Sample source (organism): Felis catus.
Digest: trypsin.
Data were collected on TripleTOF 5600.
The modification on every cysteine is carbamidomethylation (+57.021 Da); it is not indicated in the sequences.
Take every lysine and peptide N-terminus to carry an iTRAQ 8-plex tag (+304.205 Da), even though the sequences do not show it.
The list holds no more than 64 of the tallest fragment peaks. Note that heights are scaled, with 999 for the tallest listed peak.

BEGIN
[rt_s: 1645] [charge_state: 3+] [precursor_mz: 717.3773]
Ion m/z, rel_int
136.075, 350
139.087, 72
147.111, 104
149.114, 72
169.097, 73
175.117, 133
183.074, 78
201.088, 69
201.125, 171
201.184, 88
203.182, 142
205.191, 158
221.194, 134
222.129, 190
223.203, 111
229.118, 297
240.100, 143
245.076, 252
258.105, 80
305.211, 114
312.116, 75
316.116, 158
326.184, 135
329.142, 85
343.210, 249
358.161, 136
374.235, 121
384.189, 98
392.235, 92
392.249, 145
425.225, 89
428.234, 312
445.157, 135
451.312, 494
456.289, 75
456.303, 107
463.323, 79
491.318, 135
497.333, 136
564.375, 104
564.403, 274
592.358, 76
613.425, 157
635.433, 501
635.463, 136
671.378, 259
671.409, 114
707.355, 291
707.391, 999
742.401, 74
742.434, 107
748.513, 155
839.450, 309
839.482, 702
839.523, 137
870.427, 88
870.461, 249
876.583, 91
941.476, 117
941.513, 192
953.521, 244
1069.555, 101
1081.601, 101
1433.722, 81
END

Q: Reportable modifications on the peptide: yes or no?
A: None to report.

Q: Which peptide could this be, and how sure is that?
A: SVTDYAQQNPASQLPAR
Match confidence: 0.99

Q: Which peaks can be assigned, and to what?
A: 175.117 y1; 343.210 y3; 456.289 y4; 671.378 y6; 742.434 y7; 839.482 y8; 953.521 y9; 392.249 b1; 491.318 b2; 592.358 b3; 707.391 b4; 870.461 b5; 941.476 b6; 1069.555 b7; 326.184 y3-17; 463.323 a2; 564.375 a3; 384.189 internal PASQ; 136.075 imm. Y

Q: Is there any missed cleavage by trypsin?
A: No, none.

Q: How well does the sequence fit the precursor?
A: The theoretical m/z is 717.3763, which gives an error of +1.4 ppm.

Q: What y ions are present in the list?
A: y1, y3, y4, y6, y7, y8 and y9.

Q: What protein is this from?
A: Unconventional myosin-VI (MYO6, A0ABI7XEW0), residues 1110 to 1126.